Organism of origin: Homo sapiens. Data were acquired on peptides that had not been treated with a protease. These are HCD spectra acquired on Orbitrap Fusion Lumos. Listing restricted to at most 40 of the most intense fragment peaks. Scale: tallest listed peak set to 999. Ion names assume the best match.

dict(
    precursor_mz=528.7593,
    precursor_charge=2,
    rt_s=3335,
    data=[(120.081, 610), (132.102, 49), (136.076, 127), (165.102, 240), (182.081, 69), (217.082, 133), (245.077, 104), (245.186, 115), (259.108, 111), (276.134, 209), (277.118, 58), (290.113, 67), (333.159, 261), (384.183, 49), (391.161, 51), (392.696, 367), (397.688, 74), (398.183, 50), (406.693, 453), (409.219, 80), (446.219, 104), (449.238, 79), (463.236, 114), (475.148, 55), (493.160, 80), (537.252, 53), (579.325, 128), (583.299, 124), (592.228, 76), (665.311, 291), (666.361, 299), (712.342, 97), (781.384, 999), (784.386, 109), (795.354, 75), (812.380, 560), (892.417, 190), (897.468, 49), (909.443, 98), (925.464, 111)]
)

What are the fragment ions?
409.219  y3 +SRF
579.325  y5 +GL
666.361  y6 +S
781.384  y7 +D
909.443  y8 +Q
276.134  b2 +FQ
391.161  b3 +D
446.219  b8^2+
892.417  y8-NH3
259.108  b2-NH3
120.081  imm F

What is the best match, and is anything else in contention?
FQDSGLSRF
Probability: 0.99

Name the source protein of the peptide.
Monoacylglycerol lipase ABHD2 (ABHD2, P08910), residues 46 to 54.

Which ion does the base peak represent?
The m/z 781.384 peak is y7, meaning the last 7 residues (DSGLSRF), charge 1+.

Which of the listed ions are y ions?
y3, y5, y6, y7 and y8.